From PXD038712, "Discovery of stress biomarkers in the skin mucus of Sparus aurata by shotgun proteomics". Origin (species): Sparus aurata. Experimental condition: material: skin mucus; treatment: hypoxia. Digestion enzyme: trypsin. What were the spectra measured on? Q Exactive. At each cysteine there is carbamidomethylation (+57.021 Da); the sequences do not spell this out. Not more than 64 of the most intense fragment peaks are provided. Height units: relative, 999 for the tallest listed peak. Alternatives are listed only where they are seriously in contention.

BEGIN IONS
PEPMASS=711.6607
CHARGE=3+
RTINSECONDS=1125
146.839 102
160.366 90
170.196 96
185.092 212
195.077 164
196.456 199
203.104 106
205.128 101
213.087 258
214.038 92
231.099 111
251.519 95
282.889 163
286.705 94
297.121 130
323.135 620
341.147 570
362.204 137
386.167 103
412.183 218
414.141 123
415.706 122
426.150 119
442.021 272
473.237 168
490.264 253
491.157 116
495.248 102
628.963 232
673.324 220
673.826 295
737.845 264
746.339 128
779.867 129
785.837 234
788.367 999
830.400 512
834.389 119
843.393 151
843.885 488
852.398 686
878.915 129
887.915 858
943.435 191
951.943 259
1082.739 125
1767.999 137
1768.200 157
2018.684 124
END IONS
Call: ETQAQTETREEPQDQSGAK
How sure: 0.99
PTMs: none
Chemical formula: C84H137N27O38
Calculated monoisotopic mass: 2131.9618 Da
Error: -0.7 ppm
Share of listed intensity explained: 62%
Bond coverage: 9 of 18
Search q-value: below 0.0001
Protein match: Translocated promoter region, nuclear basket protein (TPR, A0A671VH99)
Protein's organism: Sparus aurata
Precursor neutral mass: 2131.960 Da
Order not shown by the fragments: E1-T2, T8-E11, P12-D14, S16-K19
Fragment annotation:
203.104 → a2
213.087 → b2-18
231.099 → b2
341.147 → b3-18
362.204 → y4
412.183 → b4-18
415.706 → y8^2
473.237 → y5-17
490.264 → y5
673.324 → y12^2
673.826 → y12^2+i
737.845 → y13^2
788.367 → y14^2
830.400 → y8
843.393 → y15-18^2
843.885 → y15-17^2
852.398 → y15^2
878.915 → y16-18^2
887.915 → y16^2
943.435 → y17-17^2
951.943 → y17^2